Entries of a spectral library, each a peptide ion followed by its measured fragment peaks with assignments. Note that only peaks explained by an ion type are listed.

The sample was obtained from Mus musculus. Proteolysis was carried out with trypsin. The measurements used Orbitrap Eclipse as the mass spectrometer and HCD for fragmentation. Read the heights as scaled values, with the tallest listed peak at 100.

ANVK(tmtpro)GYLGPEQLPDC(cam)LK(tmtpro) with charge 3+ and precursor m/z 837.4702
(136.076, 6) "imm. Y", (155.081, 7) "internal-GP", (186.087, 7) "b2", (199.108, 4) "internal-PE-CO", (213.087, 4) "internal-PD", (227.103, 11) "internal-PE", (258.109, 3) "internal-EQ", (284.124, 11) "internal-GPE", (305.215, 11) "cleaved tag", (355.161, 20) "internal-PEQ"
(373.118, 7) "internal-PDC(cam)", (412.183, 10) "internal-GPEQ", (451.320, 37) "y1", (468.761, 11) "y5++", (490.332, 4) "internal-K(tmtpro)G", (564.405, 14) "y2", (653.395, 6) "internal-K(tmtpro)GY", (717.459, 14) "b4", (724.436, 25) "y3", (766.479, 5) "internal-K(tmtpro)GYL"
(774.481, 10) "b5", (839.463, 14) "y4", (936.516, 100) "y5", (1022.634, 7) "a7", (1049.601, 11) "y6", (1050.625, 26) "b7", (1107.650, 16) "b8"
Match probability: 99%